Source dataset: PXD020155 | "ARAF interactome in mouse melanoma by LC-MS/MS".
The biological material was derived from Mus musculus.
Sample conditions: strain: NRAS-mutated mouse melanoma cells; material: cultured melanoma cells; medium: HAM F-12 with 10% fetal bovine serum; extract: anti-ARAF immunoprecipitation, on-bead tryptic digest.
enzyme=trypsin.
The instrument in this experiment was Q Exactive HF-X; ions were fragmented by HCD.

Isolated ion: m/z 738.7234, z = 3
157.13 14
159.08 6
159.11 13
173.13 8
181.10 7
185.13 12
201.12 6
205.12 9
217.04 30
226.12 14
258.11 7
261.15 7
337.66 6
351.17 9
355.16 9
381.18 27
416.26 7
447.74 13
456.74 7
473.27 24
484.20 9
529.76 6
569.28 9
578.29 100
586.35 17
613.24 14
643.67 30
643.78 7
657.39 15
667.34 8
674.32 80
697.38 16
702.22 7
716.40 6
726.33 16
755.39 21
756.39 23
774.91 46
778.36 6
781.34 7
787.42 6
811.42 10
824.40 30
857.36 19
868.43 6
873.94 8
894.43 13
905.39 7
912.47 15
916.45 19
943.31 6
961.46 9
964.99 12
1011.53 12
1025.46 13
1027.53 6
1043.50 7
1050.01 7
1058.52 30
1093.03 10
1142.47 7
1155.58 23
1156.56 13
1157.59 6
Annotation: y14(2+) = 774.91, y17(2+) = 916.45, a2 = 157.13, b2 = 185.13, y18(2+) = 964.99, y2 = 261.15, b17-H2O(2+) = 868.43, y8 = 787.42, y7 = 716.40
Call: ALTPPADPPRYTFAPSASLNK (high)
Chemical formula: C101H156N26O30
Calculated mass: 2213.1481 Da
Error: +0.1 ppm
Intensity explained: 13%
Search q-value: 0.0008
Protein match: PDZ and LIM domain protein 7 (Pdlim7, Q3TJD7)
Location: 94-114
Precursor neutral mass: 2213.148 Da
Order taken from the database: A1-L2, P5-D7, P8-F13, P15-L19, N20-K21